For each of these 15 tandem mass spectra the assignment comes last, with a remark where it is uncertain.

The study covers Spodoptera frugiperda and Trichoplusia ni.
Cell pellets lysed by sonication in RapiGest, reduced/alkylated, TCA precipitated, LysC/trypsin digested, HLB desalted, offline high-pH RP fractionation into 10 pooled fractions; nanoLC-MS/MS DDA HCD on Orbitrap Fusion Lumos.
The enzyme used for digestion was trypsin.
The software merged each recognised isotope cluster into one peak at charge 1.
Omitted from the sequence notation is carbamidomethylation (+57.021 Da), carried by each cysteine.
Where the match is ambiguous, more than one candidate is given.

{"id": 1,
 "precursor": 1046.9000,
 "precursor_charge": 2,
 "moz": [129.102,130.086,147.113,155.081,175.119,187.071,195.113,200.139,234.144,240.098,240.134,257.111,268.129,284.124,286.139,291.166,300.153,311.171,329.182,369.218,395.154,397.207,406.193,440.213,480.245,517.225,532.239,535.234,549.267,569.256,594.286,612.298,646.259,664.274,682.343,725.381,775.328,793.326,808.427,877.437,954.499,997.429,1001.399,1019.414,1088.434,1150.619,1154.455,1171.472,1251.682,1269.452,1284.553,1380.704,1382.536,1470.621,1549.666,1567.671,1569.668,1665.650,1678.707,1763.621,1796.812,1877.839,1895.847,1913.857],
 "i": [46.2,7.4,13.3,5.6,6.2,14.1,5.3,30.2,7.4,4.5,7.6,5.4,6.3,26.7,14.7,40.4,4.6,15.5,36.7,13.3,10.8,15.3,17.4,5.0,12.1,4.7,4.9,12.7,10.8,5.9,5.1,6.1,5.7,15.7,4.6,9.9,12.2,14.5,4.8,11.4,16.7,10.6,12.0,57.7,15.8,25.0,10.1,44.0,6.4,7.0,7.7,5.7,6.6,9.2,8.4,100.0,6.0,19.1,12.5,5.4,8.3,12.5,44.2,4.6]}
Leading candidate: none found
Neutral mass: 2091.785 Da

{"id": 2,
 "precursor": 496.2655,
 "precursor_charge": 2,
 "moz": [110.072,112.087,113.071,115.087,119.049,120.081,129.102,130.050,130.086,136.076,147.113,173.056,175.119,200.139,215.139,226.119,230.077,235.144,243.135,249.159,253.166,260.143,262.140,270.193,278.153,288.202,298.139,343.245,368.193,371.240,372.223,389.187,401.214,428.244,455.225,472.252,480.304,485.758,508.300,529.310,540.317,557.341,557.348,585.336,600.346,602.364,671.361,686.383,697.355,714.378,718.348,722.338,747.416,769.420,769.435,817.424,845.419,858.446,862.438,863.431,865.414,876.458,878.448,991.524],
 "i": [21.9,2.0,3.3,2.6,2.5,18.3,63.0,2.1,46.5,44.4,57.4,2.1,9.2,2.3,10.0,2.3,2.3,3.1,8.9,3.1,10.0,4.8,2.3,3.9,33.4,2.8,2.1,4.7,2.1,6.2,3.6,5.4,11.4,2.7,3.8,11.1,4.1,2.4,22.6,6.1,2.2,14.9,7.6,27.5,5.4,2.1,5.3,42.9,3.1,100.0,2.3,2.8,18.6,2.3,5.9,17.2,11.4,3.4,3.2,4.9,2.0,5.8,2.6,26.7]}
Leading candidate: LRDSLEMK
Assignment confidence: 90%
Molecular formula: C41H74N12O14S
Explained intensity: 66%
Neutral mass: 990.516 Da
Residues whose order the peaks leave open: D3-S4
Annotated peaks:
112.087 immonium R-NH3
129.102 y1-H2O
130.086 y1-NH3
147.113 y1
215.139 int LE-CO
243.135 int LE
253.166 b2-NH3
260.143 y2-H2O
270.193 b2
278.153 y2
368.193 b3-NH3
389.187 y3-H2O
455.225 b4-NH3
472.252 b4
557.341 a5
585.336 b5
686.383 a6
697.355 b6-NH3
714.378 b6
722.338 y6
817.424 a7
845.419 b7
878.448 y7
991.524 p

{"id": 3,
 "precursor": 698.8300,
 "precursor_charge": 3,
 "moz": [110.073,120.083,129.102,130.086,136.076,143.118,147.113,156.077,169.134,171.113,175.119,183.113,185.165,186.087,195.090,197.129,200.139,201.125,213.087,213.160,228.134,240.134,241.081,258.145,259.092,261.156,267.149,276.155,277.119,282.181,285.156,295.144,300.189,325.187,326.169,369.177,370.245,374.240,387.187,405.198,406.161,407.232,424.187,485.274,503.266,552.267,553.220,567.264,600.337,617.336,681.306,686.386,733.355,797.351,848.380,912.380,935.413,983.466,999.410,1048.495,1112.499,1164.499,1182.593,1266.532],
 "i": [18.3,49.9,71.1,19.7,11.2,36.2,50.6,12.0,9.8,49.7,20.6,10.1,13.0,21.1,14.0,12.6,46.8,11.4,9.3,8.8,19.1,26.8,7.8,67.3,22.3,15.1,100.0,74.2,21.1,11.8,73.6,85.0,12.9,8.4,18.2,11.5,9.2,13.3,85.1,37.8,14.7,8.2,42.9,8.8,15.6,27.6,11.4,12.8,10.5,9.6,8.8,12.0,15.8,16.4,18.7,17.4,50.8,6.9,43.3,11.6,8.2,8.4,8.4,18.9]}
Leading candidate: none found
Neutral mass: 2093.468 Da

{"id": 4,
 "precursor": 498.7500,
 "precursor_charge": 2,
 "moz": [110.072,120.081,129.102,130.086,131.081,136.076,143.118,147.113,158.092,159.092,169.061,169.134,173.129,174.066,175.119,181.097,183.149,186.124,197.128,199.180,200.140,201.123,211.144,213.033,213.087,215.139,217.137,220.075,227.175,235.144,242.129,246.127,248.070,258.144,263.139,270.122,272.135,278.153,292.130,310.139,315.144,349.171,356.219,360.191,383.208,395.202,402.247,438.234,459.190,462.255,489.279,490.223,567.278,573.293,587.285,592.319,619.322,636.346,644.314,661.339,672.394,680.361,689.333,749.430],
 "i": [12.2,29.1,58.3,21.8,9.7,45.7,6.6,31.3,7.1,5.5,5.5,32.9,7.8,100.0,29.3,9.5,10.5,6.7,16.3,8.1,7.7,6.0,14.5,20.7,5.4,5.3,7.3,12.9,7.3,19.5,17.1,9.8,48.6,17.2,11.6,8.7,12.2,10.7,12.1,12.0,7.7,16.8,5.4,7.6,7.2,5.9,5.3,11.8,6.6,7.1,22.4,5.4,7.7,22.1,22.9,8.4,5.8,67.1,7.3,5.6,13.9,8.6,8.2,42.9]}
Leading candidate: SCIFSLNR
Assignment confidence: 90%
Molecular formula: C42H69N13O13S
Explained intensity: 27%
Neutral mass: 995.485 Da
Residues whose order the peaks leave open: S1-C2, L6-N7
Annotated peaks:
120.081 immonium F
158.092 y1-NH3
175.119 y1
220.075 a2
248.070 b2
272.135 y2-NH3
402.247 y3
489.279 y4
619.322 y5-NH3
636.346 y5
749.430 y6

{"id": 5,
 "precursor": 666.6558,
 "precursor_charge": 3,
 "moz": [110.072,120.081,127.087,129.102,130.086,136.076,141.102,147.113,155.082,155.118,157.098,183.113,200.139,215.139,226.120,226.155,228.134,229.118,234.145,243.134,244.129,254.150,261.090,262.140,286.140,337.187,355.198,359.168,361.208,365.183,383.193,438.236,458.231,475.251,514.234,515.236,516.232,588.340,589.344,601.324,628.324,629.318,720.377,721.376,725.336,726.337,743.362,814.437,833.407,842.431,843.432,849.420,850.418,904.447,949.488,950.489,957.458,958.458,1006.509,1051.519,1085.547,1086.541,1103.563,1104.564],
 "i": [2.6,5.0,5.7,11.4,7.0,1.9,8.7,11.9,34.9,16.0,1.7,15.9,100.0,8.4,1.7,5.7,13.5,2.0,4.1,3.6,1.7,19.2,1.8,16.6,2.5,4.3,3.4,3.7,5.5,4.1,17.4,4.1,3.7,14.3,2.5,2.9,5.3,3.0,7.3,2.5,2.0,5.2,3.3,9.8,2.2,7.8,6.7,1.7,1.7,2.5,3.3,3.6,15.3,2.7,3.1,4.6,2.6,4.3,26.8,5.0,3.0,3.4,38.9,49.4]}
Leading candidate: LEEM[Oxidation]DTLVFGHDTFISK
Assignment confidence: 65%
Neutral mass: 1996.946 Da
Annotated peaks:
110.072 immonium H
120.081 immonium F
129.102 y1-H2O
130.086 y1-NH3
147.113 y1
215.139 a2
234.145 y2
243.134 b2
904.447 y8
1051.519 y9

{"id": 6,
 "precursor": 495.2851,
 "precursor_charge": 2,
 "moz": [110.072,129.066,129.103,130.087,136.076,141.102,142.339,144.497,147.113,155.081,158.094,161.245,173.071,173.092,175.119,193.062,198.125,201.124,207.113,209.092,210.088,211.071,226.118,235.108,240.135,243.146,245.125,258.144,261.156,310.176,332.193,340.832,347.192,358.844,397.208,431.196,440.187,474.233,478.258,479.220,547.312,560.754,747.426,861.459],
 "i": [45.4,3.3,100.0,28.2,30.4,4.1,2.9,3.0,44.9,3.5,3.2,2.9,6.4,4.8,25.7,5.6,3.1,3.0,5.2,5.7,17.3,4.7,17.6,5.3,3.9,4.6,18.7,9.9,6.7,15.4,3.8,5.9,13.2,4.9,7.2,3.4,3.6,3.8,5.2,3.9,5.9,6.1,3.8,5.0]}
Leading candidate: KNTVTVAEK
Assignment confidence: 85%
Molecular formula: C42H76N12O15
Explained intensity: 46%
Neutral mass: 988.556 Da
Residues whose order the peaks leave open: T3-V4, T5-V6, A7-E8
Annotated peaks:
129.103 y1-H2O
130.087 y1-NH3
147.113 y1
226.118 b2-NH3
243.146 b2
258.144 y2-H2O
347.192 y3
547.312 y5
747.426 y7
861.459 y8

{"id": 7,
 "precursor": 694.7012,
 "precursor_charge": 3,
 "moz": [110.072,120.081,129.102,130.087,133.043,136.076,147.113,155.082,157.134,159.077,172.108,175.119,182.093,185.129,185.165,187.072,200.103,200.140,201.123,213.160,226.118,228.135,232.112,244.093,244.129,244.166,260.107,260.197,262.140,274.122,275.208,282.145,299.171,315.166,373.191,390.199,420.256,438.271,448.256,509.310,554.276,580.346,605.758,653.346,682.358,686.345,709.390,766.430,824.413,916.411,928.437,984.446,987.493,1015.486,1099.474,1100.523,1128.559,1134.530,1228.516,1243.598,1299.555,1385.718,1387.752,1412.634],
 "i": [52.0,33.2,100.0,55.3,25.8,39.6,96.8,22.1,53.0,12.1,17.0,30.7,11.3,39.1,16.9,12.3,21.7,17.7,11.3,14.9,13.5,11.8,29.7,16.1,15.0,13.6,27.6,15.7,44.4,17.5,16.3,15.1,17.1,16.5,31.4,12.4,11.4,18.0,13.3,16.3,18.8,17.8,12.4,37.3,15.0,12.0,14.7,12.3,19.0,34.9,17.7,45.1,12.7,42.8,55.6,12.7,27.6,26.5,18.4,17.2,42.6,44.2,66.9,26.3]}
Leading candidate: no reliable match
Neutral mass: 2081.082 Da

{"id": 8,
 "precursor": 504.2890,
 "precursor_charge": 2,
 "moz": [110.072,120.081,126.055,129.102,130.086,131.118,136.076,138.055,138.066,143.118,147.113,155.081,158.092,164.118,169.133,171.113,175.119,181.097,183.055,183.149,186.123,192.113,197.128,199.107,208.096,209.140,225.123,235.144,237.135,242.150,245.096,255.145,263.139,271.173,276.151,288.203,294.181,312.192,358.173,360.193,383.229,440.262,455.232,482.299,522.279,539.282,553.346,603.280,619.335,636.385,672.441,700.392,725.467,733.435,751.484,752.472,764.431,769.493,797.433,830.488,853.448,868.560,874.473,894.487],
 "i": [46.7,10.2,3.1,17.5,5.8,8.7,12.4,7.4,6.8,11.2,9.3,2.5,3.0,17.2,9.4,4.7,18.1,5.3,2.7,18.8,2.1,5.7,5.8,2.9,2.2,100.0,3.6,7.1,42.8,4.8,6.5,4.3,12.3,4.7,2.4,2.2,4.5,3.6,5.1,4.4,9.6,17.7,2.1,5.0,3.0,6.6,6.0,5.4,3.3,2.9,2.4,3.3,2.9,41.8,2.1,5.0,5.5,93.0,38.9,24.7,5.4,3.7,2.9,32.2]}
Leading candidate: LPPM[Oxidation]IPAPR
Assignment confidence: 90%
Molecular formula: C46H78N12O11S
Explained intensity: 27%
Neutral mass: 1006.563 Da
Residues whose order the peaks leave open: P3-M4, P6-P8
Annotated peaks:
158.092 y1-NH3
175.119 y1
183.149 a2
255.145 y2-NH3
440.262 y4
455.232 b4
553.346 y5
636.385 y6-CH4SO
733.435 y7-CH4SO
797.433 y7
830.488 y8-CH4SO
894.487 y8

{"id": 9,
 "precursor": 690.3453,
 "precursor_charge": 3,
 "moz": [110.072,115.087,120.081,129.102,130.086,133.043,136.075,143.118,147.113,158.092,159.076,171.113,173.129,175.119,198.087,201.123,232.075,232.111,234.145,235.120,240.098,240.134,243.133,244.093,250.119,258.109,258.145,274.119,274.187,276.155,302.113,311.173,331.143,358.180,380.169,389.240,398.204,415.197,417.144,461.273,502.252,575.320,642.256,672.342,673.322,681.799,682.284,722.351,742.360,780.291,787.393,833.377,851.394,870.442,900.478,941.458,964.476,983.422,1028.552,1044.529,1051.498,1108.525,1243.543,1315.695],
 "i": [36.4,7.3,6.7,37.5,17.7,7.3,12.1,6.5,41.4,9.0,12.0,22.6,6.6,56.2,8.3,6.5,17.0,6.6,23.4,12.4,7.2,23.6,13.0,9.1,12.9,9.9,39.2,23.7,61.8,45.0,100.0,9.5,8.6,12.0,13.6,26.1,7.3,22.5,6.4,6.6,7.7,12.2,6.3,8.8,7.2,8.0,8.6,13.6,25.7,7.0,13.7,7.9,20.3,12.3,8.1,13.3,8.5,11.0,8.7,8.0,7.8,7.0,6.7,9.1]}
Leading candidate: unknown
Neutral mass: 2068.014 Da

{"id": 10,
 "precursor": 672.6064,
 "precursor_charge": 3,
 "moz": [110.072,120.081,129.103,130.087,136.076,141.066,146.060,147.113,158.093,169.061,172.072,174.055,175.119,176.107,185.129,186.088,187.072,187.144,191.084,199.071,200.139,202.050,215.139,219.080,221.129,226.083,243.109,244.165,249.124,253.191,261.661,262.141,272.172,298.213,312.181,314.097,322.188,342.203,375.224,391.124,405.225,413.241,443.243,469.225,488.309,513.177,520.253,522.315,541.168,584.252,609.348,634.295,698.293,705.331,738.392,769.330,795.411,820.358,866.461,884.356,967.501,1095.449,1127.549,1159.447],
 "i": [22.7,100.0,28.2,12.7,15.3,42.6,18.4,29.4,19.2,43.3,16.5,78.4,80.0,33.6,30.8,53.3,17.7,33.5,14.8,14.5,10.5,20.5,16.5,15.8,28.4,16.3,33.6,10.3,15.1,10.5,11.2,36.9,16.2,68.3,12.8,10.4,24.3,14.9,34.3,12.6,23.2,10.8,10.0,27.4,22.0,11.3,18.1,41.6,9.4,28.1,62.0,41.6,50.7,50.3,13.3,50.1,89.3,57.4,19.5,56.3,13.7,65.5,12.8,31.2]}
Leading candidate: not identified
Neutral mass: 2014.797 Da

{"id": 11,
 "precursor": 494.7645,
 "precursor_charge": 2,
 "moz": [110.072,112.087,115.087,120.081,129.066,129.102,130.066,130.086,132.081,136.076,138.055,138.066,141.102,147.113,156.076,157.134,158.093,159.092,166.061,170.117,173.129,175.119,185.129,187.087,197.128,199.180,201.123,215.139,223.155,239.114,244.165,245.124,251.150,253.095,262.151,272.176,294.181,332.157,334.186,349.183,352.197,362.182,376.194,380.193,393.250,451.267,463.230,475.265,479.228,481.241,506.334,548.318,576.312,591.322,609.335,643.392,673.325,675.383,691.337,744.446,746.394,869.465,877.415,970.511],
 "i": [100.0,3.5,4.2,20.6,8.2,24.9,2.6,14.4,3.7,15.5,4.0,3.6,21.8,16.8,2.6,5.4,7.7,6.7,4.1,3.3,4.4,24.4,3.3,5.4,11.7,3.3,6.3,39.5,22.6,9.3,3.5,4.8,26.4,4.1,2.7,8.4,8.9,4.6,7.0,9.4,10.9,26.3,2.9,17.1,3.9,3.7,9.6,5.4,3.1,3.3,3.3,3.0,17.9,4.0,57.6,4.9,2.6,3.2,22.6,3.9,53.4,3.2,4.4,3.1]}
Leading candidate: EIHLFSSR
Assignment confidence: 85%
Molecular formula: C44H69N13O13
Explained intensity: 59%
Neutral mass: 987.514 Da
Residues whose order the peaks leave open: E1-I2, L4-F5
Annotated peaks:
110.072 immonium H
112.087 immonium R-NH3
120.081 immonium F
158.093 y1-NH3
175.119 y1
215.139 a2
223.155 int IH-CO
245.124 y2-NH3
251.150 int IH
262.151 y2
332.157 y3-NH3
349.183 y3
352.197 a3
362.182 b3-H2O
380.193 b3
475.265 b4-H2O
479.228 y4-NH3
591.322 y5-H2O
609.335 y5
746.394 y6

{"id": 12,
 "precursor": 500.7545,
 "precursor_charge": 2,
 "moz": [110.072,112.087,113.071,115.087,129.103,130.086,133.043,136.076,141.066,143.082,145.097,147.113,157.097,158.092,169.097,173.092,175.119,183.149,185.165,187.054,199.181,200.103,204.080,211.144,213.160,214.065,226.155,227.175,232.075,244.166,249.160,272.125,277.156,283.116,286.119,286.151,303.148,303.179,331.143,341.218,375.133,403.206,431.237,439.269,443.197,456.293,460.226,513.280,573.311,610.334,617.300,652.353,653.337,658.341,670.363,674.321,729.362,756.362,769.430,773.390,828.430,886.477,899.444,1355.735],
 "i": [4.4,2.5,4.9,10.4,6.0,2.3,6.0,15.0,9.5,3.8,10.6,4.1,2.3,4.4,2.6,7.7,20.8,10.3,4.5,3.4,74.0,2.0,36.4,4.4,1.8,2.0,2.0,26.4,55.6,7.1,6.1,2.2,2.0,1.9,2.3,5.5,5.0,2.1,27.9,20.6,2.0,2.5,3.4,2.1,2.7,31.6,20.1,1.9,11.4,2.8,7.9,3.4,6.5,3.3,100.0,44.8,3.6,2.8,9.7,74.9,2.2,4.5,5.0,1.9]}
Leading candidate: CAVPLGGGGGR
Assignment confidence: 95%
Molecular formula: C40H69N15O13S
Explained intensity: 42%
Neutral mass: 999.494 Da
Residues whose order the peaks leave open: C1-A2
Annotated peaks:
112.087 immonium R-NH3
133.043 a1
158.092 y1-NH3
175.119 y1
183.149 int PL-CO
204.080 a2
211.144 int PL
214.065 b2-H2O
232.075 b2
303.148 a3
331.143 b3
403.206 y5
443.197 y6-NH3
460.226 y6
573.311 y7
653.337 y8-NH3
670.363 y8
769.430 y9

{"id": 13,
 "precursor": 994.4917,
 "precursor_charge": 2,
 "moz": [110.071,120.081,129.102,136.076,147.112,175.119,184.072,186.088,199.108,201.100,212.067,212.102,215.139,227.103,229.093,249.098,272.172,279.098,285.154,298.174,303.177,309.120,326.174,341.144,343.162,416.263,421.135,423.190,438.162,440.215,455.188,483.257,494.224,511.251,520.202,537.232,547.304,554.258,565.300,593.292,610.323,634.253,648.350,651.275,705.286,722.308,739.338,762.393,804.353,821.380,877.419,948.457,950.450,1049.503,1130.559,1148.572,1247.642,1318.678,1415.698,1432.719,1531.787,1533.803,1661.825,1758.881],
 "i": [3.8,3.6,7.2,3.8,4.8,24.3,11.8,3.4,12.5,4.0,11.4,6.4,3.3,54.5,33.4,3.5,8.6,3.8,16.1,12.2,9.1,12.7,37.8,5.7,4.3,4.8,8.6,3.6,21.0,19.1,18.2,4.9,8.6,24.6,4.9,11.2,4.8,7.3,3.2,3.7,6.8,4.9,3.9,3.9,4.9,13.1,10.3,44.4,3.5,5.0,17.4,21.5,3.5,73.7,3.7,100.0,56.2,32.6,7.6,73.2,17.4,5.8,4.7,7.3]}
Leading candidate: unknown
Neutral mass: 1986.969 Da

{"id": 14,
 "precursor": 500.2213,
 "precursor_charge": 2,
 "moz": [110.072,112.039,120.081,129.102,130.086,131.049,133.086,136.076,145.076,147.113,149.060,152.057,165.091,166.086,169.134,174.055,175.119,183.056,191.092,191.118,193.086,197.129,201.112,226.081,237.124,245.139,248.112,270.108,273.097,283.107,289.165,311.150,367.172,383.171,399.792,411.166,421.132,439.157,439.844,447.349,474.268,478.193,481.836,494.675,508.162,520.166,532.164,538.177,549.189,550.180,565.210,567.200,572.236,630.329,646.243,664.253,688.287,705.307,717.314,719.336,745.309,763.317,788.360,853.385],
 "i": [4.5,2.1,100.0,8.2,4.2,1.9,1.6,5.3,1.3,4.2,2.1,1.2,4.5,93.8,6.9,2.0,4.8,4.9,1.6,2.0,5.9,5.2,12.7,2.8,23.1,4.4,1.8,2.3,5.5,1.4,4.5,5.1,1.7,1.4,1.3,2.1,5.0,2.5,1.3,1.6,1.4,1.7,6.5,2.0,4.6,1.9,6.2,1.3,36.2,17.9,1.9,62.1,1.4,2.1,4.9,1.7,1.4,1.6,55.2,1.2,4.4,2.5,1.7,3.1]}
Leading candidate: not identified
Neutral mass: 998.428 Da

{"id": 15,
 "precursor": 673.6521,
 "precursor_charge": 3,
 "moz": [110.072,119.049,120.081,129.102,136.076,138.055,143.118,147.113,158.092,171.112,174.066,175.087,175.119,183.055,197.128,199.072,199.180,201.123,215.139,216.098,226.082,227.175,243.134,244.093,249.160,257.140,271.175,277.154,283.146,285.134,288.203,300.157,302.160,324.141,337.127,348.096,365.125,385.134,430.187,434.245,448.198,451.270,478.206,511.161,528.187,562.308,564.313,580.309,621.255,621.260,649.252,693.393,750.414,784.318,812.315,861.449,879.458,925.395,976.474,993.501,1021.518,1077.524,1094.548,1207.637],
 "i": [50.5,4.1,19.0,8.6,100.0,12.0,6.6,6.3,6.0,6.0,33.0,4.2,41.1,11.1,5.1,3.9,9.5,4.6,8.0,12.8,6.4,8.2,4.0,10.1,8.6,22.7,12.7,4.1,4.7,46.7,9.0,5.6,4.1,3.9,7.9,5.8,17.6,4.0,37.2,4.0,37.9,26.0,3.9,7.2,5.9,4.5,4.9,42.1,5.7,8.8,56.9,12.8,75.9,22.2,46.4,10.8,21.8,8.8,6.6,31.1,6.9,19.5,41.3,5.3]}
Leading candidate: not identified
Neutral mass: 2017.934 Da